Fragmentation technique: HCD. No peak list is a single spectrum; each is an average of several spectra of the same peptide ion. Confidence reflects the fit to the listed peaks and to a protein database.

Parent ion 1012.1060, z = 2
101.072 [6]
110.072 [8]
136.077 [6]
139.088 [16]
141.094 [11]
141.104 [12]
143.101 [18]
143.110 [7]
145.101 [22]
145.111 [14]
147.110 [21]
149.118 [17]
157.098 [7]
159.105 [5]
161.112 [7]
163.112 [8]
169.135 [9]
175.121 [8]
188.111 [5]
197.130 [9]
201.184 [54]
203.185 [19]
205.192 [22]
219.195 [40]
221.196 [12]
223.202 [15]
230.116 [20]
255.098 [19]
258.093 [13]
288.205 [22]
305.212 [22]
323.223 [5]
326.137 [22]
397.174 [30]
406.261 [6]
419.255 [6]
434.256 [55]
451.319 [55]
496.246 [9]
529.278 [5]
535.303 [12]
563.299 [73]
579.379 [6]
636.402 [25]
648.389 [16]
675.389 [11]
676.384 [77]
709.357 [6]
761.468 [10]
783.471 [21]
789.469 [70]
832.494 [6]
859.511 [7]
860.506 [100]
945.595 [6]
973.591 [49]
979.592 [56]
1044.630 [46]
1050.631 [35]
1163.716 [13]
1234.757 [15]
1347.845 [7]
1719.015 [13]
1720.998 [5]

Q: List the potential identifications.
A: [+304.2054]-EELLAIAPVFGQK[+304.2054]
Match probability: 0.99
Other contenders: none found

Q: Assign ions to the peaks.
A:
mz,ion
451.319,y1+
579.379,y2+
636.402,y3+
783.471,y4+
979.592,y6+
1050.631,y7+
1163.716,y8+
1234.757,y9+
1347.845,y10+
434.256,b1+
563.299,b2+
676.384,b3+
789.469,b4+
860.506,b5+
973.591,b6+
1044.630,b7+
406.261,a1+
535.303,a2+
648.389,a3+
761.468,a4+
945.595,a6+
169.135,internal PV-CO
197.130,internal PV
529.278,internal PVFGQ
101.072,imm(Q)
305.212,whole tag

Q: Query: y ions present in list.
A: y1, y2, y3, y4, y6, y7, y8, y9 and y10.

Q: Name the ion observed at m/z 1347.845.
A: m/z: 1347.845 | Ion: y10+ | Description: the last 10 residues (LAIAPVFGQK), charge 1+

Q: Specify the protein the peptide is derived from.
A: Stringent starvation protein A (sspA, P0ACA3), residues 134 to 146.

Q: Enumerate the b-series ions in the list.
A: b1, b2, b3, b4, b5, b6 and b7.